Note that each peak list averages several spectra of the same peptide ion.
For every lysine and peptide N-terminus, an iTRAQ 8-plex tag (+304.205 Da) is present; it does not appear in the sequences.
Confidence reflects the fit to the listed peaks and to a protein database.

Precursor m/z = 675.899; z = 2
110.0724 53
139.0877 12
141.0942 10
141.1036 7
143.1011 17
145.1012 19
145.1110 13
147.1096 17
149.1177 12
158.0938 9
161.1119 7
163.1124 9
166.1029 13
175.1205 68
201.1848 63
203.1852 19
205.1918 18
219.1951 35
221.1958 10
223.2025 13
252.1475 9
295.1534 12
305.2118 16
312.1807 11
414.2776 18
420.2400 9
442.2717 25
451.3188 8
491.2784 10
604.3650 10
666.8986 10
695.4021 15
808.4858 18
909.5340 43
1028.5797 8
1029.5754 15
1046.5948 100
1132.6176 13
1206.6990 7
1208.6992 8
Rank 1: HTLAQALHR
Est. probability: 0.99
Calculated mass: 1349.7835 Da; Intensity explained: 38%; Taxon: Escherichia coli
Explained peaks: y1 (175.12) | y2 (312.18) | y6 (695.40) | y7 (808.49) | y8 (909.53) | b1 (442.27) | y1-NH3 (158.09) | y2-NH3 (295.15) | a1 (414.28) | p-H2O^2 (666.90) | immonium H (110.07) | intact tag (305.21)

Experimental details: The origin of the sample is Escherichia coli. Acquired with HCD fragmentation.